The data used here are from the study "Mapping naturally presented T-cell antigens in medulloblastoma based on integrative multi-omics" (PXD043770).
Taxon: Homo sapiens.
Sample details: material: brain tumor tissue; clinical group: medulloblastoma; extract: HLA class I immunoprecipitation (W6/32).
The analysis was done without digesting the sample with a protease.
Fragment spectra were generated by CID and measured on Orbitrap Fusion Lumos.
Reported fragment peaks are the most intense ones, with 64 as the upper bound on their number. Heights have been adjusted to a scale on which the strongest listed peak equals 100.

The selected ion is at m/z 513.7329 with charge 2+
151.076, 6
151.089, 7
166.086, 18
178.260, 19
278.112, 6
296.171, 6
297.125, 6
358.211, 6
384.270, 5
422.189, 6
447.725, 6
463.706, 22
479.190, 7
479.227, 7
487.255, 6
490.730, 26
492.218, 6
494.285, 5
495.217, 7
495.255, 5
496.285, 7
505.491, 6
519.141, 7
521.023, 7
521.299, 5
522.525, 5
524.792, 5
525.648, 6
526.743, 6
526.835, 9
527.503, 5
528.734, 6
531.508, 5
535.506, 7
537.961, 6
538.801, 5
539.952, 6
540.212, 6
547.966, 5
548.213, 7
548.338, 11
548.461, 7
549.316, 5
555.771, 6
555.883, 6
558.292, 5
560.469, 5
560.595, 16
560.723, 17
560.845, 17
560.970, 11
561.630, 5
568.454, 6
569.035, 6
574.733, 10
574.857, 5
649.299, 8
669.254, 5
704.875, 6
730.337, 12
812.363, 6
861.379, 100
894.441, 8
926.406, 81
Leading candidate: FPIEAGDMF (0.99)
PTMs: none
Chemical formula: C48H67N9O14S
Monoisotopic mass: 1025.4528 Da
Precursor mass error: -1.5 ppm
Share of listed intensity explained: 25%
Bonds covered: 5 of 8
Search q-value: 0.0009
Protein match: PDZ and LIM domain protein 5 (PDLIM5, Q96HC4)
Protein's organism: Homo sapiens
Neutral mass: 1025.451 Da
Residues the ladder does not order: F1-I3, G6-D7
Identified fragments: 166.09 (y(1)), 297.13 (y(2)), 358.21 (b(3)), 487.26 (b(4)), 540.21 (y(5)), 558.29 (b(5)), 669.25 (y(6)), 730.34 (b(7)), 861.38 (b(8))